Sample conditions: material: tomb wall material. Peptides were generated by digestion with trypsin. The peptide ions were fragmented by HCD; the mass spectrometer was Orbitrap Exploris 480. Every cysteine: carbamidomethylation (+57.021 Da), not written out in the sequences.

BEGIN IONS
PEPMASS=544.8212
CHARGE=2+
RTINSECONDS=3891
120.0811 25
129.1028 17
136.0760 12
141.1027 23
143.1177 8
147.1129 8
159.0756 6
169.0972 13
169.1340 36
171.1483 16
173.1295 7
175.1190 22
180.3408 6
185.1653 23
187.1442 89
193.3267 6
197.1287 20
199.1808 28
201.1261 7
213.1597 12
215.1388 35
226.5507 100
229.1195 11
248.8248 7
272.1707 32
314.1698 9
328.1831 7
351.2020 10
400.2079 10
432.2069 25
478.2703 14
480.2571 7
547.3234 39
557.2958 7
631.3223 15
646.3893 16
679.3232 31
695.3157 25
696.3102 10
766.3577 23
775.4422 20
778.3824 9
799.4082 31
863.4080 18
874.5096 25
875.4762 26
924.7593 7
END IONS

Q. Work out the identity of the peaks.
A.
187.1442  a2
547.3234  y5
215.1388  b2
874.5096  y8
120.0811  F immonium
197.1287  b2-18
129.1028  y1-18
646.3893  y6
351.2020  y3
147.1129  y1

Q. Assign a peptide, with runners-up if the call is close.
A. TLVEVPVGFK
Posterior probability: 99%

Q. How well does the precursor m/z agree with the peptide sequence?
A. Using the theoretical m/z of 544.8211, one obtains an error of +0.1 ppm.

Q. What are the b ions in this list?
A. b2.

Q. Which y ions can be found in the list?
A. y1, y3, y5, y6 and y8.